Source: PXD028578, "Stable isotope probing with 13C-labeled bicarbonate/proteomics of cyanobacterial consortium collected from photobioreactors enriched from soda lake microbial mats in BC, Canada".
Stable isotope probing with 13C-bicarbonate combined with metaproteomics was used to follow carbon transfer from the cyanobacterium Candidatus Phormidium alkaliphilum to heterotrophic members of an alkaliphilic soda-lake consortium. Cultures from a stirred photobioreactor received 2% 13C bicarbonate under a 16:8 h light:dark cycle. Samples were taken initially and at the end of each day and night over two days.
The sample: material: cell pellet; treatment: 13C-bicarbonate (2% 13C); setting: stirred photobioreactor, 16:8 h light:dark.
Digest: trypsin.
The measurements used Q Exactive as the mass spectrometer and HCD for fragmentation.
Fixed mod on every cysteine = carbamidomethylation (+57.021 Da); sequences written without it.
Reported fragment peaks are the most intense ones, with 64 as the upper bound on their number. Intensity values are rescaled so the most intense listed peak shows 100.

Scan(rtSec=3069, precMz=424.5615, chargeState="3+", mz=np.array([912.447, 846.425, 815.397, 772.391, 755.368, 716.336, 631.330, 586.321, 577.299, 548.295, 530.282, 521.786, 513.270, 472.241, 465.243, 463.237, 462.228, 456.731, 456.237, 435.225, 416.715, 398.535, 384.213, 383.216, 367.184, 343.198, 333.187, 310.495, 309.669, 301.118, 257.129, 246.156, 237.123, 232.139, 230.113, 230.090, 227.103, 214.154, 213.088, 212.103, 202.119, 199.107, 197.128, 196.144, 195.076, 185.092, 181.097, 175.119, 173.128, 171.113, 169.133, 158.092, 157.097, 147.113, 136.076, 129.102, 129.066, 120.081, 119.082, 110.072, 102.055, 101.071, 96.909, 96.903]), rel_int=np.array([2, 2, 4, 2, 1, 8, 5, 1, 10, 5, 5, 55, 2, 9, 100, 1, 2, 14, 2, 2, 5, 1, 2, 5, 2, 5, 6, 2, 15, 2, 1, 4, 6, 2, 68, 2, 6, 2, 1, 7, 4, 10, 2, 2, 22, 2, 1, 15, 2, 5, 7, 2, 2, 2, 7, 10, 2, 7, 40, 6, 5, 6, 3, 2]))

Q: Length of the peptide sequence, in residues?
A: Number of residues: 11.

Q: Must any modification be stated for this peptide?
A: None to report.

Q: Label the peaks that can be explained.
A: 101.071 = immonium Q, 102.055 = immonium E, 158.092 = y1-NH3+, 169.133 = int PV-CO, 175.119 = y1+, 197.128 = int PV, 202.119 = a2+, 212.103 = b2-H2O+, 213.088 = b2-NH3+, 230.113 = b2+, 232.139 = y2+, 309.669 = y5++, 310.495 = y8+++, 333.187 = y3+, 343.198 = b3+, 367.184 = y6++, 416.715 = y7++, 456.237 = y8-H2O++, 456.731 = y8-NH3++, 462.228 = y4+, 465.243 = y8++, 513.270 = y9-NH3++, 521.786 = y9++, 577.299 = y10-NH3++, 716.336 = y6-NH3+, 815.397 = y7-NH3+, 912.447 = y8-NH3+

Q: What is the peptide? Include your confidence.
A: TQIPVDRETGR (99%)